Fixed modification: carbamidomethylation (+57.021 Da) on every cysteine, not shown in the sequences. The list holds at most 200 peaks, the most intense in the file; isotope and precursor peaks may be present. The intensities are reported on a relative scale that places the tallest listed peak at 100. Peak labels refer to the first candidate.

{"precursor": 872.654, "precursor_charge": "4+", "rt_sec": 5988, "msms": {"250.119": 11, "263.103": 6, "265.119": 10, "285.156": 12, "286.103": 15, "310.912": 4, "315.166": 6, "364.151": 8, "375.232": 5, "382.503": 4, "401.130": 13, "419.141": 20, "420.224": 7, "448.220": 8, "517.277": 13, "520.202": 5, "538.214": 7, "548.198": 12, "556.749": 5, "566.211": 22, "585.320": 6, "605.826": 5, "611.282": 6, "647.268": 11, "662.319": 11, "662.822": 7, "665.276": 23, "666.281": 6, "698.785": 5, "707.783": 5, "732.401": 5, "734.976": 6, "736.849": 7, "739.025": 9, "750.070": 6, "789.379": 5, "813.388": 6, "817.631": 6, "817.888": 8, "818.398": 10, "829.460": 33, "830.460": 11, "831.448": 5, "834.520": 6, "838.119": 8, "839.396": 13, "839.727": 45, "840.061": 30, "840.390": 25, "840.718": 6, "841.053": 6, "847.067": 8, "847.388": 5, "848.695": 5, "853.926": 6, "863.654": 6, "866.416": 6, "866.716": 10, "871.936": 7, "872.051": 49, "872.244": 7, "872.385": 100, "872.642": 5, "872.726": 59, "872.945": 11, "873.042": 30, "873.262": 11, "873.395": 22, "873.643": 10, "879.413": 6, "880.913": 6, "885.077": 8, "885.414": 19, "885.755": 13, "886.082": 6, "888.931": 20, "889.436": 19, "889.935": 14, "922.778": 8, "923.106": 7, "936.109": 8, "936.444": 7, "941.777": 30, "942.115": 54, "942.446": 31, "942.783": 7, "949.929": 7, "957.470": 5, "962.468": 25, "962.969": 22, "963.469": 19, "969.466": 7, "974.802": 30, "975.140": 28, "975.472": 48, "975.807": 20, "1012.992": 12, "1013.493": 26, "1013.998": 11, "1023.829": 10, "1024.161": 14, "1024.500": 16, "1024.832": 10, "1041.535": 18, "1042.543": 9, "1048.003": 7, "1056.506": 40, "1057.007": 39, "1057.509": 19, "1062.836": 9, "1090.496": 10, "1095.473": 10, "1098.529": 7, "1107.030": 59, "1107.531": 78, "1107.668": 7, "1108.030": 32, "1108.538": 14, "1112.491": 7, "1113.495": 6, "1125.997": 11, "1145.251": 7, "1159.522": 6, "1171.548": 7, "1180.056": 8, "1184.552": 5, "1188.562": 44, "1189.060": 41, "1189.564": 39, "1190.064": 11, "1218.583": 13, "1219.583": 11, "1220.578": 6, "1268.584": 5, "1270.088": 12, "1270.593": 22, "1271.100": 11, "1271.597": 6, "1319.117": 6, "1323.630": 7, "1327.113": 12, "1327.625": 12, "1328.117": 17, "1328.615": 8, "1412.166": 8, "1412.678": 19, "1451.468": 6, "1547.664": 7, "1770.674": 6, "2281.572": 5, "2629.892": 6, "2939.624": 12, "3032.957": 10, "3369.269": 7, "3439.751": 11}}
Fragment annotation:
420.224  y3
517.277  y4
732.401  y6
829.460  y7
1041.535  y9
585.320  y10++
888.931  y15++
962.468  y16++
1012.992  y17++
1056.506  y18++
1107.030  y19++
1188.562  y20++
1270.088  y21++
847.067  y21+++
1327.113  y22++
885.077  y22+++
922.778  y23+++
1412.166  y24++
941.777  y24+++
974.802  y25+++
1023.829  y26+++
419.141  b4
566.211  b5
665.276  b6
1112.491  b10
1048.003  y18-NH3++
1098.529  y19-NH3++
1180.056  y20-NH3++
286.103  b3-H2O
401.130  b4-H2O
548.198  b5-H2O
647.268  b6-H2O
1095.473  b10-NH3
1547.664  b14-NH3
538.214  a5
263.103  int. DF
265.119  int. YT
285.156  int. GLN
364.151  int. TDF
448.220  int. GLNY
666.281  b6 isotope
830.460  y7 isotope
885.414  y22+++ isotope
885.755  y22+++ 2nd isotope
886.082  y22+++ 3rd isotope
889.436  y15++ isotope
889.935  y15++ 2nd isotope
923.106  y23+++ isotope
942.115  y24+++ isotope
942.446  y24+++ 2nd isotope
942.783  y24+++ 3rd isotope
962.969  y16++ isotope
963.469  y16++ 2nd isotope
975.140  y25+++ isotope
975.472  y25+++ 2nd isotope
975.807  y25+++ 3rd isotope
1013.493  y17++ isotope
1013.998  y17++ 2nd isotope
1024.161  y26+++ isotope
1024.500  y26+++ 2nd isotope
1024.832  y26+++ 3rd isotope
1042.543  y9 isotope
1057.007  y18++ isotope
1057.509  y18++ 2nd isotope
1107.531  y19++ isotope
1108.030  y19++ 2nd isotope
1108.538  y19++ 3rd isotope
1113.495  b10 isotope
1189.060  y20++ isotope
1189.564  y20++ 2nd isotope
1190.064  y20++ 3rd isotope
1270.593  y21++ isotope
1271.100  y21++ 2nd isotope
1271.597  y21++ 3rd isotope
1327.625  y22++ isotope
1328.117  y22++ 2nd isotope
1328.615  y22++ 3rd isotope
1412.678  y24++ isotope
Proposed sequence: DSTDFVGLNYYTSTFSNYNEKPDPSKPSWK (0.99)
Calculated monoisotopic mass: 3486.5892 Da
Bond coverage: 18 of 29
From protein: Beta-glucosidase 21 (BGLU21, Q9C525)
Residues: 336-365
Taxon: Arabidopsis thaliana

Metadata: The sample originates from Arabidopsis thaliana. Recorded for this sample: strain: Col-0; genotype: wild type; material: root; treatment: abscisic acid (ABA); dose: 50 µM; time: 0 min; extract: phosphopeptide enrichment (HAMMOC). For digestion, trypsin was used. Which instrument and fragmentation? Q Exactive and HCD.